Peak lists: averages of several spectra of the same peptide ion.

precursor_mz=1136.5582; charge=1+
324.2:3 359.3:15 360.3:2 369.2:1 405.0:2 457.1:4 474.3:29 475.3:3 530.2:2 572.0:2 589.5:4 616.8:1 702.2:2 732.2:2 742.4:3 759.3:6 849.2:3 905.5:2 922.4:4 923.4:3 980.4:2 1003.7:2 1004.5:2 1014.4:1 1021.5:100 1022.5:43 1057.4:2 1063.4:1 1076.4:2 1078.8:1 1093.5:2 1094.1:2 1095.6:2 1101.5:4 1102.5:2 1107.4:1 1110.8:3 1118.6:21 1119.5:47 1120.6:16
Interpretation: DVYGIDDALR
How sure: secure
Modified residues: none
Molecular formula: C49H77N13O18
Backbone bonds with an ion: 4 of 9
Protein match: Glutamate 5-kinase (proB, P0A7B5)
Protein positions: 190-199
Taxon: Escherichia coli
Order taken from the database: Y3-D6, A8-R10
Peak annotations:
| m/z | ion |
|---|---|
| 359.3 | y3 |
| 360.3 | y3 iso1 |
| 474.3 | y4 |
| 475.3 | y4 iso1 |
| 922.4 | y8 |
| 1021.5 | y9 |
| 1022.5 | y9 iso1 |
| 1118.6 | prec-18 |
| 1119.5 | prec-17 |

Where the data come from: The biological source of the sample is Escherichia coli. The data were collected using CID fragmentation. Fragment m/z values are accurate only to about 0.5.